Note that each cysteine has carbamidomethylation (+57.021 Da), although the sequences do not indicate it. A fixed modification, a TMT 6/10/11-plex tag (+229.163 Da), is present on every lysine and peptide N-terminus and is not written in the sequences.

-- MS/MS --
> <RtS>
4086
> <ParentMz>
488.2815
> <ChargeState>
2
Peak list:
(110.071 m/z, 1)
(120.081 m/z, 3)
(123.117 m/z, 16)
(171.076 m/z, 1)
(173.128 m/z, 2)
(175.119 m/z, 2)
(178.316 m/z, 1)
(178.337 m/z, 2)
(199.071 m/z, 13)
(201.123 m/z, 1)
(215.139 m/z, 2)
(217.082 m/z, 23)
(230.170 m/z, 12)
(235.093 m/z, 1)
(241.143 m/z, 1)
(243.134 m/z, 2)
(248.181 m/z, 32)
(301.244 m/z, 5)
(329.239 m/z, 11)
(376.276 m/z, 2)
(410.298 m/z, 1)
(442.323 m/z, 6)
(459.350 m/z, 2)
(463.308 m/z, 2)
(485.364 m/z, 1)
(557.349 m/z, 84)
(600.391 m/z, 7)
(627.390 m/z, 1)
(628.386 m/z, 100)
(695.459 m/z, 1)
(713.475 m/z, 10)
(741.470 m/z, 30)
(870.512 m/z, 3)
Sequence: VLDALES
Confidence: 99%
Chemical formula: C40[13C]4H75N8[15N]O15 | Monoisotopic mass: 974.5487 Da | Explained intensity: 77% | Bond coverage: 6 of 6 | Neutral mass: 974.548 Da
Fragment annotation: 235.093: y2 | 329.239: b1 | 442.323: b2 | 557.349: b3 | 628.386: b4 | 741.470: b5 | 870.512: b6 | 217.082: y2-H2O | 301.244: a1 | 600.391: a4 | 713.475: a5 | 215.139: LE-CO internal | 243.134: LE internal | 230.170: tag ion

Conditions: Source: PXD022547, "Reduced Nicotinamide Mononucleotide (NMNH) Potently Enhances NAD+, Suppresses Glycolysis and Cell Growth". Material from Homo sapiens was analysed. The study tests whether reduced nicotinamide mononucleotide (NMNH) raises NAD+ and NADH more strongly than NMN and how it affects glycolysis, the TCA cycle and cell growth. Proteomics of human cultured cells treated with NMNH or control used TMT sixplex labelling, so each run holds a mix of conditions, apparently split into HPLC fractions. Sample details: material: cultured cells. The digest was prepared with trypsin. The spectra come from Orbitrap Fusion Lumos, and fragmentation was by HCD.